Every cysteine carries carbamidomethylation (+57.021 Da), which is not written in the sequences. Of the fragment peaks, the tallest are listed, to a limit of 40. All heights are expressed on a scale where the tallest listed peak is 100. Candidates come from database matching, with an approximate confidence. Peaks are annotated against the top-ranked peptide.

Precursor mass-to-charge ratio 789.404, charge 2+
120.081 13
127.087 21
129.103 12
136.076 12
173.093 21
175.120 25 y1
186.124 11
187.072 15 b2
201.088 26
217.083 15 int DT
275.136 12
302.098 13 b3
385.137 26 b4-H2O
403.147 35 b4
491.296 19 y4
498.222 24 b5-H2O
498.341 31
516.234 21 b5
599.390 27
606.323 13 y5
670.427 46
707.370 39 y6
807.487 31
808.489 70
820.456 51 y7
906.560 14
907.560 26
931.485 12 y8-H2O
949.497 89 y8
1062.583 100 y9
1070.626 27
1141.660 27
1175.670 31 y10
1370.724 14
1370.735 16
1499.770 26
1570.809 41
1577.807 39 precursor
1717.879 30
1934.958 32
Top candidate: DADTLLELTDTSKR
Match confidence: very high
Not ruled out: -
Mods: none
Share of listed intensity explained: 49%
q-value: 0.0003
Protein match: Pantothenate synthetase (panC, A0A7H8U9A4)
Location: 247-260
Protein's organism: Enterobacter cloacae
Residues the ladder does not order: D1-A2, T11-K13

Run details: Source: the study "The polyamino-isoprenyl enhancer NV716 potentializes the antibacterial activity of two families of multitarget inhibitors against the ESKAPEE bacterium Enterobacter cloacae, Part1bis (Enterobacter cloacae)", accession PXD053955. In terms of species, the sample is from Enterobacter cloacae. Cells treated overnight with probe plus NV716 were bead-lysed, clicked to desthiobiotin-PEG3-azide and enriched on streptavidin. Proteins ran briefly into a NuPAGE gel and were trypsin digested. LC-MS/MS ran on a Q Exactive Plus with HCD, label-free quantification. Sample details: strain: ATCC 23355; material: cell lysate; extract: streptavidin enrichment of click-labelled proteins. The peptides come from proteins digested with trypsin. Which instrument? Q Exactive Plus. Fragments with a clear isotope pattern were recalculated as singly charged ions.